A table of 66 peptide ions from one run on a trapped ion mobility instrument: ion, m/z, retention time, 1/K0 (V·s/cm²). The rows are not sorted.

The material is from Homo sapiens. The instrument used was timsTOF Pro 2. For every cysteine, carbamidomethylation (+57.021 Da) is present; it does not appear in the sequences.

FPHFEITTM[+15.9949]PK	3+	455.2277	59.8	0.779
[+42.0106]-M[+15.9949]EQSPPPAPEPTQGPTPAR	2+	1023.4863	52.1	1.164
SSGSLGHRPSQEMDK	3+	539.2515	24.8	0.811
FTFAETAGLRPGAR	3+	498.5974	58.1	0.829
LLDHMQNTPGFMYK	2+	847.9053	61.9	1.112
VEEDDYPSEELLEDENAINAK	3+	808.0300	75.2	1.041
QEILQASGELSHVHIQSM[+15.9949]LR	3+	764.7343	63.9	1.033
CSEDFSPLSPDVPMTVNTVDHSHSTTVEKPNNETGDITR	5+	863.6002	68.1	1.055
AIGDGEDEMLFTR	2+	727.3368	67.8	1.024
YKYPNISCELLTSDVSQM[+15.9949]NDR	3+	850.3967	69.5	0.993
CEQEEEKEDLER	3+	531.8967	27.3	0.840
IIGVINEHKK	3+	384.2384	29.3	0.726
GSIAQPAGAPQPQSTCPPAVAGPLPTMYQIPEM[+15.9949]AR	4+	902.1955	82.9	1.125
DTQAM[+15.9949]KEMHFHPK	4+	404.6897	26.2	0.737
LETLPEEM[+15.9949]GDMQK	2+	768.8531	55.5	1.047
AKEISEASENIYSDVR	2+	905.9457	50.7	1.143
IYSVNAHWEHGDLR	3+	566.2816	50.0	0.905
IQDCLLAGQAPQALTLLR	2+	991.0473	88.9	1.197
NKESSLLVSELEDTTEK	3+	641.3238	66.2	0.871
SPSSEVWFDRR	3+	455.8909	48.5	0.801
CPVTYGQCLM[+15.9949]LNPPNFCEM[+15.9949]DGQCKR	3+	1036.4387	70.2	1.082
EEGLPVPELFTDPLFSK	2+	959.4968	102.6	1.149
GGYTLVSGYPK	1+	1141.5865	54.9	1.420
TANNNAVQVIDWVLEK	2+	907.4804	93.8	1.100
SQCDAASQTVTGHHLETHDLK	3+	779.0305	36.8	1.027
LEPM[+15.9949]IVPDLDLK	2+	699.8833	79.8	0.978
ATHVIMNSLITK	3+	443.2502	51.6	0.753
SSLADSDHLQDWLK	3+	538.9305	69.7	0.856
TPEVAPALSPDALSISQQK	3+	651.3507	73.4	1.009
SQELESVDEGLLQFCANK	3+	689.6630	80.7	0.965
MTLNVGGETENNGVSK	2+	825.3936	50.2	1.076
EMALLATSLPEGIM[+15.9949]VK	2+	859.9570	86.4	1.117
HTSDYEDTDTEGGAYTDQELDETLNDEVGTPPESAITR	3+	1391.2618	77.3	1.202
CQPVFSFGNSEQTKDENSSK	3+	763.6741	51.3	0.958
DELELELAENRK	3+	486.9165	79.8	0.815
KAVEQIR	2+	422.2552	39.1	0.815
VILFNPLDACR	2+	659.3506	80.6	0.978
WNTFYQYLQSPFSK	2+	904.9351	90.2	1.119
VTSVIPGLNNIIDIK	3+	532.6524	92.9	0.877
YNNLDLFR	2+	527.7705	63.8	0.891
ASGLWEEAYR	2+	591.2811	57.9	0.923
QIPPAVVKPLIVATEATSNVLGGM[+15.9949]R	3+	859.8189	95.4	1.016
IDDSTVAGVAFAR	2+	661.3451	63.1	0.992
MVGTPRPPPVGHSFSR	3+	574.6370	45.0	0.855
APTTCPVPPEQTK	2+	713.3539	35.6	0.992
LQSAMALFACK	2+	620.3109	68.6	0.944
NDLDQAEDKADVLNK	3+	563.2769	50.2	0.862
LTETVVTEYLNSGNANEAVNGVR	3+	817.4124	76.7	1.067
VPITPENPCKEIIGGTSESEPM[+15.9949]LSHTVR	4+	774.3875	62.0	1.039
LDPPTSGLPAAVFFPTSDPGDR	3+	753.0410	92.6	0.925
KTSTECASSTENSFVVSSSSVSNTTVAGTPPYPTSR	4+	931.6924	64.6	1.129
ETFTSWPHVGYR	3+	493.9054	60.5	0.851
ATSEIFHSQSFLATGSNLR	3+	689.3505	67.1	0.981
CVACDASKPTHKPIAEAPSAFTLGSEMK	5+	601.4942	57.1	0.934
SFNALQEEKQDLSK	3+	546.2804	49.6	0.862
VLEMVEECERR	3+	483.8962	44.7	0.821
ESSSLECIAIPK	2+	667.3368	62.4	0.977
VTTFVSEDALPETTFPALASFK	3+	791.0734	98.0	1.062
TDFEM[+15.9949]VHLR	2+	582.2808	46.7	0.938
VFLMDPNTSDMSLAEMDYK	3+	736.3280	88.5	0.998
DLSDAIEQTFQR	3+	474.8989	79.2	0.805
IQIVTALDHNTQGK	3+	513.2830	52.6	0.858
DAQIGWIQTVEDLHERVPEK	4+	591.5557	78.5	0.841
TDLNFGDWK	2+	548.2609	67.2	0.884
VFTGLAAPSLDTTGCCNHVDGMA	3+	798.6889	76.7	0.952
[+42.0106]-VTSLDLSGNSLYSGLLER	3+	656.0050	66.1	0.930